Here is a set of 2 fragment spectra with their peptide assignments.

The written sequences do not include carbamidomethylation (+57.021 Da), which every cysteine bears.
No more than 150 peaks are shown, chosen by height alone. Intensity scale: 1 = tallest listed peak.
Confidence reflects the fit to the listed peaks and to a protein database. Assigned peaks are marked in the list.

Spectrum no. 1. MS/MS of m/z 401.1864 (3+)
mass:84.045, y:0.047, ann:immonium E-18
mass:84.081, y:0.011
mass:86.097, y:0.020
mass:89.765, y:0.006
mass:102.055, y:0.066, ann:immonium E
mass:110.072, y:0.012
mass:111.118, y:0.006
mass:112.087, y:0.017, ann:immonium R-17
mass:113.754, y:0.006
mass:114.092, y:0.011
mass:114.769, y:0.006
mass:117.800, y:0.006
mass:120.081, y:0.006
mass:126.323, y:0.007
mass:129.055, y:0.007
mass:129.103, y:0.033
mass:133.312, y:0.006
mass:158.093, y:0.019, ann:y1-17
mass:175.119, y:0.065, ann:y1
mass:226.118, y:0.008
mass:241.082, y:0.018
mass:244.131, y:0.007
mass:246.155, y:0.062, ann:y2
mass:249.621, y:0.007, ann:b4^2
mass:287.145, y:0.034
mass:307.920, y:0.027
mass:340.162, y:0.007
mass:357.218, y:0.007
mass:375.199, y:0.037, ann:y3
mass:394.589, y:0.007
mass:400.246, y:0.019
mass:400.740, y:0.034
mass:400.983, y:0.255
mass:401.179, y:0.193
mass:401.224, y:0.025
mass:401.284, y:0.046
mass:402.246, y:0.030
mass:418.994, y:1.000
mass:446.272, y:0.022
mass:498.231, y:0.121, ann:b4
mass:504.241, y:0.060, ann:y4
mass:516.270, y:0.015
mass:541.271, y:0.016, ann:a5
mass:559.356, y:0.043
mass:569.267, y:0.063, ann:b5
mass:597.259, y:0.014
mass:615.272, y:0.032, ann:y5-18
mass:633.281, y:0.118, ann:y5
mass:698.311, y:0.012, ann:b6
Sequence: REDPAEEEAR (prob. 99%)
Precursor mass error: +0.2 ppm
Explained intensity: 28%
Bond coverage: 6 of 9
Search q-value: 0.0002
Organism: Pseudomonas aeruginosa
Order not fixed by the main ion series: R1-P4

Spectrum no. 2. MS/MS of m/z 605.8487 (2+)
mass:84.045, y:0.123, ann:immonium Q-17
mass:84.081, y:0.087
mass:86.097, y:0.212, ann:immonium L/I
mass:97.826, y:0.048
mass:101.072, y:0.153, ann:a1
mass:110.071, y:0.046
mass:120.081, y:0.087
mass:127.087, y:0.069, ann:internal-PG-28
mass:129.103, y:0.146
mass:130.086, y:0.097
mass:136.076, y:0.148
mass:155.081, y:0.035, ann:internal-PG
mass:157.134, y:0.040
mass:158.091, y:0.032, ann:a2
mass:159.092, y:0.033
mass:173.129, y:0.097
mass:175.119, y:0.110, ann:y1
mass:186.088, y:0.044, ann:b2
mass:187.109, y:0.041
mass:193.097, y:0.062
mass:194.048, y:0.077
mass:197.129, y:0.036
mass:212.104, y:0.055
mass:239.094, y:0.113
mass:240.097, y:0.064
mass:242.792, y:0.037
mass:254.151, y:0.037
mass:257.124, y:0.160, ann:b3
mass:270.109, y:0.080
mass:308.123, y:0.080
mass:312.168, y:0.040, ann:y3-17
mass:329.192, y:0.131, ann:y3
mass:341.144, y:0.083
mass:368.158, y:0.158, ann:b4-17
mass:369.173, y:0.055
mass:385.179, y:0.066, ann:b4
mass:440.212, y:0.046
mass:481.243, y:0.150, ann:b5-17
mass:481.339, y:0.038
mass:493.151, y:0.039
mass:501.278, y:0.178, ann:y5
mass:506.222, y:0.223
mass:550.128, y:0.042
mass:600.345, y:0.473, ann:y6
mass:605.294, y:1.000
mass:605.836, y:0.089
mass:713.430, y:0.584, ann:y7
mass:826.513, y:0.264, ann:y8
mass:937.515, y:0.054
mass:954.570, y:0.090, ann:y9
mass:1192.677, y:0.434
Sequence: QGAQILVATPGR (prob. 99%)
Precursor mass error: -0.1 ppm
Explained intensity: 46%
Bond coverage: 8 of 11
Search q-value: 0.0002
Order not fixed by the main ion series: Q1-G2, A8-T9, P10-G11

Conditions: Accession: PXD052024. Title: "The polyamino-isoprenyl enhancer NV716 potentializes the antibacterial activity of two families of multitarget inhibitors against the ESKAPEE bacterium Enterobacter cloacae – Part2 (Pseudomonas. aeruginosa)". Sample from Pseudomonas aeruginosa BWHPSA046. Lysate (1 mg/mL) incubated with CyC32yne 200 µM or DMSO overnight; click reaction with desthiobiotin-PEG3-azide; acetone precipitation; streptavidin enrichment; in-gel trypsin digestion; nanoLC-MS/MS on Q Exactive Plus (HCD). Protein digestion was performed with trypsin. The instrument in this experiment was Q Exactive Plus. The software merged each recognised isotope cluster into one peak at charge 1.